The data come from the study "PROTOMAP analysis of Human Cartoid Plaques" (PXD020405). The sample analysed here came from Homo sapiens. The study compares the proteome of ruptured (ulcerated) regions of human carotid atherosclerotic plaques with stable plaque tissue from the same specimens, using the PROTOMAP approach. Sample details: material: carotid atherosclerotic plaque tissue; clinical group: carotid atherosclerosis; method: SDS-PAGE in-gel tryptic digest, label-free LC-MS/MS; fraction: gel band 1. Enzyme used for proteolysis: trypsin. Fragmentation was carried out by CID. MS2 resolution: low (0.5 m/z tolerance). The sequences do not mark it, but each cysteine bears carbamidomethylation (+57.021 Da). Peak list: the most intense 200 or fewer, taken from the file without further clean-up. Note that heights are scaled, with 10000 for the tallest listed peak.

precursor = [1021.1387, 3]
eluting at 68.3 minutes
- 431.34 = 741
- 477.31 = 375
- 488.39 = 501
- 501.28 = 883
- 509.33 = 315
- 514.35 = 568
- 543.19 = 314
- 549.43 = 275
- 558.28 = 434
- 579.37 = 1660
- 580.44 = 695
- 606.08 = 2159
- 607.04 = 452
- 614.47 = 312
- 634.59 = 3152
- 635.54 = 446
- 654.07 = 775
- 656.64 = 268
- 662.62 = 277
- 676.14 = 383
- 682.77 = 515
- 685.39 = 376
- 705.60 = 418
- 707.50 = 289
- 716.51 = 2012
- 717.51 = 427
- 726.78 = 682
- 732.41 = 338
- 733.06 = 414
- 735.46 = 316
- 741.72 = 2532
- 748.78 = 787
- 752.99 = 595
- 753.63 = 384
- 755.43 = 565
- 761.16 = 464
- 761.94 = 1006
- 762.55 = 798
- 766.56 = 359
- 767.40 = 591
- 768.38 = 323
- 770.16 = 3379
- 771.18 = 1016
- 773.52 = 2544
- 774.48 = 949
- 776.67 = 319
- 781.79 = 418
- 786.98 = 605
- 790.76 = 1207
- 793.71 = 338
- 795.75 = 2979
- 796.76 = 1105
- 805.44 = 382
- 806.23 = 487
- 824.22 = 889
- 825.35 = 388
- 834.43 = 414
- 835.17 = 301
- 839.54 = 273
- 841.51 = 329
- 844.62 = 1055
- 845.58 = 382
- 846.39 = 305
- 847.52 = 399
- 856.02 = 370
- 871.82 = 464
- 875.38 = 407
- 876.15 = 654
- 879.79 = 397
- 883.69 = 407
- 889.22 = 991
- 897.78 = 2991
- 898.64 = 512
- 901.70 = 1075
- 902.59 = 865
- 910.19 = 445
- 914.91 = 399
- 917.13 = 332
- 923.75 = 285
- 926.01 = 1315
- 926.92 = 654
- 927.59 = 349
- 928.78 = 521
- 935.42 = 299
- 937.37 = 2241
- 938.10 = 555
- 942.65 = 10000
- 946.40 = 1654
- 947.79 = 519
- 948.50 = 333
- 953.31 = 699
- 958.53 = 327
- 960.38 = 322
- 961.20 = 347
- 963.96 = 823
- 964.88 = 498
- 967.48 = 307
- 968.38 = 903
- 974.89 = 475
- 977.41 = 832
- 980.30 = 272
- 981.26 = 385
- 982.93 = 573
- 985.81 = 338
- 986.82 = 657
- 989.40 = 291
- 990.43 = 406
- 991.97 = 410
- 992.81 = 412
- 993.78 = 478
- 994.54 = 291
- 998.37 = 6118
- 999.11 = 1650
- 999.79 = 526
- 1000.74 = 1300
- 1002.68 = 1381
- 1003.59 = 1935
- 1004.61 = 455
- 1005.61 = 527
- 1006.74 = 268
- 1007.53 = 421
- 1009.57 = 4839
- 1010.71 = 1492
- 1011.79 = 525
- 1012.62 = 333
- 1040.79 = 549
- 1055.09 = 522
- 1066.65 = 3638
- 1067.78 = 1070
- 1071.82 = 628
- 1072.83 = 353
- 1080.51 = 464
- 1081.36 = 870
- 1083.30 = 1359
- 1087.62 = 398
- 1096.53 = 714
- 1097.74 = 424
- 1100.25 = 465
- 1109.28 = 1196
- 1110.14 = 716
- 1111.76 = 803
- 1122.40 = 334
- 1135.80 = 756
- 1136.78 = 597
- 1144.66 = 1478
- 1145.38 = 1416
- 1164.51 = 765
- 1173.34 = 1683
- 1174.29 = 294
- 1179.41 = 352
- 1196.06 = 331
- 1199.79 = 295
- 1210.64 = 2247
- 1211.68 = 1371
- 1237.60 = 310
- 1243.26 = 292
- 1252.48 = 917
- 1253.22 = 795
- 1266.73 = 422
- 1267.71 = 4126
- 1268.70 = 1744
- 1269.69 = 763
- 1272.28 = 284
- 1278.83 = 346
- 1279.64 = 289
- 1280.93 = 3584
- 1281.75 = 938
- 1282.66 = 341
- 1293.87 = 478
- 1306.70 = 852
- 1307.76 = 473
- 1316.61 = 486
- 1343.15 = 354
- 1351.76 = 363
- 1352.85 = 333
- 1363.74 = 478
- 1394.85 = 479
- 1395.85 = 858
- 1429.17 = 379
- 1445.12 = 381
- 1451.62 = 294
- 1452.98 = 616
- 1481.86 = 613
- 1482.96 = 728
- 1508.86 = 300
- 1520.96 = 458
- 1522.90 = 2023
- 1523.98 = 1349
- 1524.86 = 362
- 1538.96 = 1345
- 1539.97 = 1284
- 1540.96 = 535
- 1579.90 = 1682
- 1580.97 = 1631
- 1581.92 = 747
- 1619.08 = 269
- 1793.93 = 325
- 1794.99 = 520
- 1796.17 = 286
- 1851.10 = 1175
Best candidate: no reliable match
Measured neutral mass: 3060.394 Da